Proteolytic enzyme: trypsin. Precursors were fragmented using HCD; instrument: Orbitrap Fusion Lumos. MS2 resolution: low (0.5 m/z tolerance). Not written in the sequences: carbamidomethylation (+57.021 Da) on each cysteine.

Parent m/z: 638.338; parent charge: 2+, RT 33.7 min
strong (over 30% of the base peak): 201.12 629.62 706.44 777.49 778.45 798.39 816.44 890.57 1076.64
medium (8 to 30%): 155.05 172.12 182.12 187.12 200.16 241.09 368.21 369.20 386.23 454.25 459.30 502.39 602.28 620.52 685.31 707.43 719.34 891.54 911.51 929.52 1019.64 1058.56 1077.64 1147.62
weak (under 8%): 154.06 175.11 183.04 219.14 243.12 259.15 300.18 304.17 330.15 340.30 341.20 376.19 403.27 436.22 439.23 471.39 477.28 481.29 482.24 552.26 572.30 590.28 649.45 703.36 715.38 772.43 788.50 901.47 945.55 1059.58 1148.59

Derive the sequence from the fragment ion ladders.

The neutral mass calculated from the precursor m/z 638.338 and charge 2+ is 1274.661 Da.

The y-ion series, read from the C-terminus, with a start of 19.018 (water plus a proton):
y1 175.11: +156.09 = R
y2 304.17: +129.06 = E
y3 403.27: +99.10 = V
y4 502.39: +99.12 = V
y5 649.45: +147.06 = F
y6 706.44: +56.99 = G
y7 777.49: +71.05 = A
y8 890.57: +113.08 = L/I
y9 1019.64: +129.07 = E
y10 1076.64: +57.00 = G
y11 1147.62: +70.98 = A
End of the y ladder to MH+: 128.05 = K/Q

From a start of one proton (1.007), the b ions read from the N-terminal end:
b2 200.16: +199.15 = tentatively A + K/Q, order unknown
b 386.23: +186.07 = tentatively W, or A + D, or E + G, or S + V, order unknown

Match = QAGEIAGFVVER, mass (calc.) = 1274.662 Da. Caveat: nothing in these steps tells L from I or K from Q.

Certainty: 0.99
Assignments: 629.62 = precursor-18^2+ | 777.49 = y7 | 706.44 = y6 | 1076.64 = y10 | 890.57 = y8 | 778.45 = y7 isotope | 1077.64 = y10 isotope | 1058.56 = y10-18 | 369.20 = b4-17 | 707.43 = y6 isotope | 891.54 = y8 isotope | 368.21 = b4-18 | 1147.62 = y11 | 172.12 = a2 | 386.23 = b4 | 502.39 = y4 | 182.12 = b2-18 | 1019.64 = y9 | 200.16 = b2 | 649.45 = y5 | 175.11 = y1 | 482.24 = b5-17 | 403.27 = y3 | 552.26 = b6-18 | 1148.59 = y11 isotope | 304.17 = y2 | 481.29 = b5-18 | 471.39 = a5